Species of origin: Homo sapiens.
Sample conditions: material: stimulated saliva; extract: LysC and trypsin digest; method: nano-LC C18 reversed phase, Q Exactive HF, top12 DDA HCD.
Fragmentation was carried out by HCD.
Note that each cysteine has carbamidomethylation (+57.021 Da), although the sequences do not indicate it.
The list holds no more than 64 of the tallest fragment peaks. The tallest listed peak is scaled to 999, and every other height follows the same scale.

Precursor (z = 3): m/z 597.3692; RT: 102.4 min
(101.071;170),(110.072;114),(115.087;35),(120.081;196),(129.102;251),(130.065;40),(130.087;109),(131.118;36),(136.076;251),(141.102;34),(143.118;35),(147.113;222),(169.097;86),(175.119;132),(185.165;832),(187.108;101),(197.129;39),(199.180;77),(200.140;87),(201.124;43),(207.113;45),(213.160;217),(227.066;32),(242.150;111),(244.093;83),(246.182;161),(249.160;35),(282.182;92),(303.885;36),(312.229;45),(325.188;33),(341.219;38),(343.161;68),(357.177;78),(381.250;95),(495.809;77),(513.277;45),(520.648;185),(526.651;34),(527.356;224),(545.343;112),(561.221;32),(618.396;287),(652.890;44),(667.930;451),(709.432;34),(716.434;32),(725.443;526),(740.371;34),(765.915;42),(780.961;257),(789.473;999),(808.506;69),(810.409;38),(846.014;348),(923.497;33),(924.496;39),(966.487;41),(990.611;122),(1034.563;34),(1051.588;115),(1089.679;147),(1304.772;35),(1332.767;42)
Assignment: VLQDVPVRDLKPAIVK (firm, 99%)
Molecular formula: C82H144N22O22 | Error: +1.8 ppm | Share of listed intensity explained: 69% | Bonds covered: 8 of 15 | Organism: Homo sapiens | Residues the ladder does not order: P6-K11, P12-I14
Peak identities:
- 147.113: y1
- 246.182: y2
- 527.356: y5
- 618.396: y11^2
- 667.930: y12^2
- 725.443: y13^2
- 789.473: y14^2
- 526.651: y14^3
- 846.014: y15^2
- 213.160: b2
- 341.219: b3
- 129.102: y1-18
- 130.087: y1-17
- 716.434: y13-18^2
- 780.961: y14-17^2
- 185.165: a2
- 141.102: int. PA-28
- 169.097: int. PA
- 197.129: int. VP
- 242.150: int. LQ
- 244.093: int. QD
- 282.182: int. PAI
- 343.161: int. QDV
- 357.177: int. LQD
- 381.250: int. PAIV
- 709.432: int. PVRDLK
- 101.071: imm(Q)